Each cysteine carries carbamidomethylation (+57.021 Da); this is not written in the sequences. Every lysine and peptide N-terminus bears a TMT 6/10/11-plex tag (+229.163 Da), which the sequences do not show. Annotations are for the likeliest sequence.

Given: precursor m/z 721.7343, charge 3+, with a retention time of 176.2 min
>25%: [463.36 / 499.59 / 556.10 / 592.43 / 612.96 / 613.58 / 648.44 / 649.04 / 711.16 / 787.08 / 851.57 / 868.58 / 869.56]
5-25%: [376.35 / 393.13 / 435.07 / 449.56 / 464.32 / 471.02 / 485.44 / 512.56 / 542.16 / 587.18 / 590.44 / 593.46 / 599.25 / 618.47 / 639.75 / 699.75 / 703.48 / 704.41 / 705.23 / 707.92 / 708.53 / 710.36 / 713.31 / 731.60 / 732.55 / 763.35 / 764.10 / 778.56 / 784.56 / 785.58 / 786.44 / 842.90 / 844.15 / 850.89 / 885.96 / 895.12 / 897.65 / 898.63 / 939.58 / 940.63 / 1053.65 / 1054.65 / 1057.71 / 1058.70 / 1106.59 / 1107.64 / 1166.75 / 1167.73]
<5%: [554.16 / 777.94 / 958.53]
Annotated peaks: 376.35 = y1; 435.07 = b5 2+ or y5 2+; 463.36 = y2; 464.32 = y2 isotope; 499.59 = b6 2+; 556.10 = b7 2+; 590.44 = a3; 592.43 = y3; 593.46 = y3 isotope; 612.96 = b8 2+; 618.47 = b3; 648.44 = y9 2+ or b9 2+; 703.48 = y4-H2O; 707.92 = y10-H2O 2+; 731.60 = b4; 868.58 = b5 or y5; 939.58 = y6; 940.63 = y6 isotope; 1053.65 = y7; 1166.75 = y8
Candidate peptides:
#1 QFLIHELNAFEESK (99%)
Precursor mass error: +1.5 ppm | From protein: Centrosomal protein 20 (CEP20, Q96NB1) | Location: 87-100 | Measured neutral mass: 2162.181 Da | Residues whose order the peaks leave open: Q1-L3, H5-E6, A9-E11

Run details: Species sampled: Homo sapiens. Conditions of this sample: run type: fraction series; strain: Jurkat; material: cells; health: T-cell acute lymphoblastic leukemia cell line; time: 4 hours; tmt channels: vehicle (DMSO) x3, ALV1 1 µM, ALV2 1 µM; fraction: 17. Enzymatic digestion was performed using trypsin. The instrument in this experiment was Orbitrap Fusion Lumos; ions were fragmented by CID. Low-resolution MS/MS; allow 0.5 m/z on fragment masses.